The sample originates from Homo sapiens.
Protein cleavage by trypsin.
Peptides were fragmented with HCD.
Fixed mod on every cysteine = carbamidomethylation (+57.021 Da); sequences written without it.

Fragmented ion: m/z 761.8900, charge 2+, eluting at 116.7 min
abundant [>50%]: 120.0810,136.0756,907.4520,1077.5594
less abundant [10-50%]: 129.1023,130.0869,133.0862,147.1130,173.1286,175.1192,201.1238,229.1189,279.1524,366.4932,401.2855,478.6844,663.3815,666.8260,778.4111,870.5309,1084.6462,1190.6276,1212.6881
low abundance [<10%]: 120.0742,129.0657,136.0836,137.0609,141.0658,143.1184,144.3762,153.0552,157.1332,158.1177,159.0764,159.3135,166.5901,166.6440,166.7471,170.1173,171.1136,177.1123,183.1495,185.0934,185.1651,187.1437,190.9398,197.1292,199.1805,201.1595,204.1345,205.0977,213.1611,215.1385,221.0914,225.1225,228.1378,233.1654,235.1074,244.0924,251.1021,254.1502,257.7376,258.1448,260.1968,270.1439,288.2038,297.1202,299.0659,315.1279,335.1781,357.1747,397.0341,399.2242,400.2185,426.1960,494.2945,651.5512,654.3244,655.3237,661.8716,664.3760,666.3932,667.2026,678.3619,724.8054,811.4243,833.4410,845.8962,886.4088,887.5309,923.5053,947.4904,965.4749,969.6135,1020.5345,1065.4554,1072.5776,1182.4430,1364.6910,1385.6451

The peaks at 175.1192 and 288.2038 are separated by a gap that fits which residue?
The spacing of 113.0846 matches leucine or isoleucine (L/I), whose residue mass is 113.0841.

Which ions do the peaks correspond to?
y1 = 175.1192; y2 = 288.2038; y3 = 401.2855; y5 = 663.3815; y6 = 778.4111; y7 = 907.4520; y8 = 1020.5345; y9 = 1077.5594; y10 = 1190.6276; y12 = 1364.6910; b2 = 159.0764; b2-H2O = 141.0658; b4-H2O = 315.1279; int. SLG = 258.1448; immonium F = 120.0810

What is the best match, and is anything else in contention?
ASSSLGLQ(+0.98)DFDLLR (firm)

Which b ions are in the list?
b2.

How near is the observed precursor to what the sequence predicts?
Calculated m/z 761.8910 implies an error of -1.3 ppm.

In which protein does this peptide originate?
Protein kinase C iota type (PRKCI, P41743), residues 245 to 258.

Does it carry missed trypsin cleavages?
Missed cleavages: none.